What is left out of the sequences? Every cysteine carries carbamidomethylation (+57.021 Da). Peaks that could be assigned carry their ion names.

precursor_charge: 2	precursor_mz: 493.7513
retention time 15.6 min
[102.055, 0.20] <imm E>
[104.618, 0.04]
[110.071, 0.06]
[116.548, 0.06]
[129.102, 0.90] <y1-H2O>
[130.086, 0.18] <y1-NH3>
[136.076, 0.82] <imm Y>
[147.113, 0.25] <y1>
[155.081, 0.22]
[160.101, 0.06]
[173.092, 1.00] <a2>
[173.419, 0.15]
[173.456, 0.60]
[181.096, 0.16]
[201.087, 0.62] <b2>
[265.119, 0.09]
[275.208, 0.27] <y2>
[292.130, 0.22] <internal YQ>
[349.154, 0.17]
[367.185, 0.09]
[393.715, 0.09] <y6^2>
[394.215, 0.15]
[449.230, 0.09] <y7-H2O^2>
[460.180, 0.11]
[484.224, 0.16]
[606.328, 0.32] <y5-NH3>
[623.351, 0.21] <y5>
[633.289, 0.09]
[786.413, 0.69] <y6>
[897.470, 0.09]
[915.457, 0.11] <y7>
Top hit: AEYQGYKK (confidence 0.99)
PTMs: none; Formula: C45H67N11O14; Theoretical neutral mass: 985.4869 Da; Intensity explained: 72%; Backbone bonds with an ion: 5 of 7; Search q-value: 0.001; Protein match: Outer membrane autotransporter barrel domain protein (HMPREF0397_1639, D5REK4); Protein positions: 3441-3448

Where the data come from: The sample was prepared from Fusobacterium nucleatum subsp. nucleatum ATCC 23726. The protease here was trypsin. MS instrument: Orbitrap Fusion | fragmentation: HCD.